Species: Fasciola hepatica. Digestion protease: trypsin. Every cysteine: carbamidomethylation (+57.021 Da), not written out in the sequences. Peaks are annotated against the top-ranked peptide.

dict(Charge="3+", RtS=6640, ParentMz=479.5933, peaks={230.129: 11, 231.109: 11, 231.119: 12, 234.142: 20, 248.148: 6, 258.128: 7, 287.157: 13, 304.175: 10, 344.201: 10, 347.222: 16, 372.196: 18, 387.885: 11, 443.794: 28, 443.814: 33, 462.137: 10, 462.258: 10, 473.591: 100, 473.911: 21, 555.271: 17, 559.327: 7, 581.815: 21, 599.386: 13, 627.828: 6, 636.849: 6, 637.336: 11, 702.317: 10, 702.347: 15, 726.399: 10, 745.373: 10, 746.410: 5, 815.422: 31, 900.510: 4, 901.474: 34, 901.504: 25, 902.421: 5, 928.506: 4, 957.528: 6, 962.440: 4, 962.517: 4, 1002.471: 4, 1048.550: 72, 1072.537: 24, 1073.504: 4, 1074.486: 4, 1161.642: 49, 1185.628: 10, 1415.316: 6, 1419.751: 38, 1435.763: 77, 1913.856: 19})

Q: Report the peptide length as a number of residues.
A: 11 residues long.

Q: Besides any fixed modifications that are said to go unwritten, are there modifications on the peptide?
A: The answer is no.

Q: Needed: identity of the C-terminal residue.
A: K (lysine).

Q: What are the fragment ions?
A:
- 234.142: y2
- 258.128: b2-H2O
- 304.175: internal FR
- 372.196: b3-NH3
- 387.885: y9+++
- 462.258: y4
- 473.591: precursor-H2O+++
- 473.911: precursor-NH3+++
- 555.271: internal RPWD
- 901.504: y7
- 957.528: b7-H2O
- 1048.550: y8
- 1072.537: b8-H2O
- 1073.504: b8-NH3
- 1161.642: y9
- 1185.628: b9-H2O

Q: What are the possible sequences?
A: QFLFRPWDISK
Confidence: 0.99